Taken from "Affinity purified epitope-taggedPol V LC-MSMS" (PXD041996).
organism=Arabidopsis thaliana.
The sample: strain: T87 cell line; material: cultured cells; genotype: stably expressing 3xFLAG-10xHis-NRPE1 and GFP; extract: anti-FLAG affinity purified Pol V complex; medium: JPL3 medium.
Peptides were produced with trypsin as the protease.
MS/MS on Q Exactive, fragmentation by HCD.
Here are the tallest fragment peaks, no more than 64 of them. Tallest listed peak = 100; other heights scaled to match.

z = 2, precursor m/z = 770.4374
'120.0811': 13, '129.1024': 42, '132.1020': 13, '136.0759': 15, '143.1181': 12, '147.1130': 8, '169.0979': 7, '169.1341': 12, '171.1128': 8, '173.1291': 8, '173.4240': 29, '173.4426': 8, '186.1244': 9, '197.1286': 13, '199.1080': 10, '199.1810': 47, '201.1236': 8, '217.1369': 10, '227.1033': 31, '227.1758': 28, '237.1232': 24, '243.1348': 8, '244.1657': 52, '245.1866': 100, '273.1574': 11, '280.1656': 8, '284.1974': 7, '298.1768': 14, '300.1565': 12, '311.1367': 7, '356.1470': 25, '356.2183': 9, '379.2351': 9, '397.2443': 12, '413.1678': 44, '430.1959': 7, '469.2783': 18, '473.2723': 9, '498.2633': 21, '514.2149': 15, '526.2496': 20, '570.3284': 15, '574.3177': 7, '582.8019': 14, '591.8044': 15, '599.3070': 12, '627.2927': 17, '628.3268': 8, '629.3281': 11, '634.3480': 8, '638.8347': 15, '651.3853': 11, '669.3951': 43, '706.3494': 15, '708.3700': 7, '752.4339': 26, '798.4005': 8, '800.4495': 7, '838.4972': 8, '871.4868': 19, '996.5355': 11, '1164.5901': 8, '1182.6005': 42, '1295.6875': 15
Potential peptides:
1. SGKPVTVTPEEGILI: very high, 99%
Mods: none | Elemental formula: C69H118N16O23 | Mass error: +3.0 ppm | Cleavage: one end was not made by the enzyme | Residues whose order the peaks leave open: S1-K3, P4-V5, T8-E10, E11-G12
Labelled peaks: 132.1020 [y1] | 227.1758 [y2-18] | 245.1866 [y2] | 273.1574 [b3] | 280.1656 [internal PVT-18] | 284.1974 [internal GIL] | 298.1768 [internal PVT] | 300.1565 [internal EGI] | 356.1470 [internal PEE] | 397.2443 [internal PVTV] | 413.1678 [internal PEEG] | 469.2783 [b5] | 526.2496 [internal PEEGI] | 570.3284 [b6] | 582.8019 [b12-18^2+] | 591.8044 [b12^2+] | 651.3853 [b7-18] | 669.3951 [b7] | 752.4339 [b8-18] | 871.4868 [y8] | 996.5355 [b10] | 1164.5901 [b12-18] | 1182.6005 [b12] | 1295.6875 [b13]